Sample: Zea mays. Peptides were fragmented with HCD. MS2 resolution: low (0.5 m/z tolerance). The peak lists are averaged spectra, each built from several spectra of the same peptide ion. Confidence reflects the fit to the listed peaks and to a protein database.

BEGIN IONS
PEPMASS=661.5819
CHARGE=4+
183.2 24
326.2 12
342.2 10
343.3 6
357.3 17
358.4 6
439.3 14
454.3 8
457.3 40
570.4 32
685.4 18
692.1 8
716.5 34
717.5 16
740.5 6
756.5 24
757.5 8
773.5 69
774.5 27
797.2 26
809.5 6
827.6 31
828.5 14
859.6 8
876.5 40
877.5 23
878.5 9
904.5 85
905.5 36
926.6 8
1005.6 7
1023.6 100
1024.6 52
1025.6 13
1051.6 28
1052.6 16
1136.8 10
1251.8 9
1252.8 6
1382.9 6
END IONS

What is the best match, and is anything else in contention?
RAEPFDGMFPLMDLPVAASSQVHK
ID confidence: 99%
Alternatives: none in contention

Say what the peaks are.
357.3 = b3, 358.4 = b3+i, 454.3 = b4, 685.4 = y6, 692.1 = y13^2, 716.5 = b6, 717.5 = b6+i, 756.5 = y7, 757.5 = y7+i, 773.5 = b7, 774.5 = b7+i, 797.2 = y15^2, 809.5 = y8-H2O, 827.6 = y8, 828.5 = y8+i, 859.6 = b15^2, 876.5 = a8, 904.5 = b8, 905.5 = b8+i, 926.6 = y9, 1005.6 = y10-H2O, 1023.6 = y10, 1024.6 = y10+i, 1051.6 = b9, 1052.6 = b9+i, 1136.8 = y11, 1251.8 = y12, 1252.8 = y12+i, 1382.9 = y13

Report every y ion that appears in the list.
y6, y7, y8, y9, y10, y11, y12, y13 and y15.

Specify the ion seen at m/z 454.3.
m/z 454.3 = b4; the first 4 residues (RAEP), charge 1+.

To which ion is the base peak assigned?
The ion observed at m/z 1023.6 is y10. It represents the last 10 residues (PVAASSQVHK), charge 1+.